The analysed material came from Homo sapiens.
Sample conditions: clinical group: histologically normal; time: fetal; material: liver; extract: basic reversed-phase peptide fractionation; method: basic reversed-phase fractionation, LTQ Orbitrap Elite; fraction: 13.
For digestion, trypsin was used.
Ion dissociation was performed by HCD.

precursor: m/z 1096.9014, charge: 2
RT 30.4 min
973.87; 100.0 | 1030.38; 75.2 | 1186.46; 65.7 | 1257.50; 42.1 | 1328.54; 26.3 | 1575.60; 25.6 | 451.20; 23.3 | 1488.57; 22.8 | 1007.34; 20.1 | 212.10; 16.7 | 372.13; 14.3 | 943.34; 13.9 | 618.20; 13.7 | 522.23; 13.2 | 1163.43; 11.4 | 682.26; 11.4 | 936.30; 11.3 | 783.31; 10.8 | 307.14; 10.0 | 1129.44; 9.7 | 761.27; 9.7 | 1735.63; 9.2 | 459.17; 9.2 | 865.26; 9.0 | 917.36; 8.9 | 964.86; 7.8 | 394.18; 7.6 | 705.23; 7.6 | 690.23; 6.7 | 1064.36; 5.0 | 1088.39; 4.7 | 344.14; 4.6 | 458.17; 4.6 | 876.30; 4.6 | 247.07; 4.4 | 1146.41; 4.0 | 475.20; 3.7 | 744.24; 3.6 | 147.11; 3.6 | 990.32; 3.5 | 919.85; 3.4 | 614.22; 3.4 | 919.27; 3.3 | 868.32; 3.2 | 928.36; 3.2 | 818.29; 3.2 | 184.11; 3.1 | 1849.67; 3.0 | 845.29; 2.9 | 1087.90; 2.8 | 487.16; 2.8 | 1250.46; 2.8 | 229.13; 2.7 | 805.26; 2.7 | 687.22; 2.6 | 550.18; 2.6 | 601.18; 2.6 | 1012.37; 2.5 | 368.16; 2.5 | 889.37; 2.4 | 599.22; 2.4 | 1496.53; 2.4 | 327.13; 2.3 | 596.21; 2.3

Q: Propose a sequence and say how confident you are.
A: MDPNC(cam)SC(cam)AAGVSC(cam)TC(cam)AGSC(cam)K (very strong, 99%)

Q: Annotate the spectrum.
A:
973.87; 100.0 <y18^2> | 1030.38; 75.2 <y9> | 1186.46; 65.7 <y11> | 1257.50; 42.1 <y12> | 1328.54; 26.3 <y13> | 1575.60; 25.6 <y15> | 451.20; 23.3 <y4> | 1488.57; 22.8 <y14> | 1007.34; 20.1 <b9> | 212.10; 16.7 <int. PN> | 372.13; 14.3 <int. PNC(cam)> | 943.34; 13.9 <y8> | 618.20; 13.7 <b5> | 522.23; 13.2 <y5> | 1163.43; 11.4 <b11> | 682.26; 11.4 <y6> | 936.30; 11.3 <b8> | 783.31; 10.8 <y7> | 307.14; 10.0 <y2> | 1129.44; 9.7 <y10> | 761.27; 9.7 <?> | 1735.63; 9.2 <y16> | 459.17; 9.2 <int. PNC(cam)S> | 865.26; 9.0 <b7> | 917.36; 8.9 <?> | 964.86; 7.8 <y18-H2O^2> | 394.18; 7.6 <y3> | 705.23; 7.6 <b6> | 690.23; 6.7 <int. PNC(cam)SC(cam)A> | 1064.36; 5.0 <b10> | 1088.39; 4.7 <parent-NH3^2> | 344.14; 4.6 <?> | 458.17; 4.6 <b4> | 876.30; 4.6 <?> | 247.07; 4.4 <b2> | 1146.41; 4.0 <b11-NH3> | 475.20; 3.7 <?> | 744.24; 3.6 <?> | 147.11; 3.6 <y1> | 990.32; 3.5 <b9-NH3> | 919.85; 3.4 <?> | 614.22; 3.4 <?> | 919.27; 3.3 <b8-NH3> | 868.32; 3.2 <y16^2> | 928.36; 3.2 <?> | 818.29; 3.2 <?> | 184.11; 3.1 <int. PN-CO> | 1849.67; 3.0 <y17> | 845.29; 2.9 <?> | 1087.90; 2.8 <parent-H2O^2> | 487.16; 2.8 <int. DPNC(cam)> | 1250.46; 2.8 <b12> | 229.13; 2.7 <?> | 805.26; 2.7 <?> | 687.22; 2.6 <b6-H2O> | 550.18; 2.6 <?> | 601.18; 2.6 <?> | 1012.37; 2.5 <y9-H2O> | 368.16; 2.5 <?> | 889.37; 2.4 <?> | 599.22; 2.4 <?> | 1496.53; 2.4 <?> | 327.13; 2.3 <int. DPN> | 596.21; 2.3 <?>

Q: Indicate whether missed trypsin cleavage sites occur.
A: Count: 0.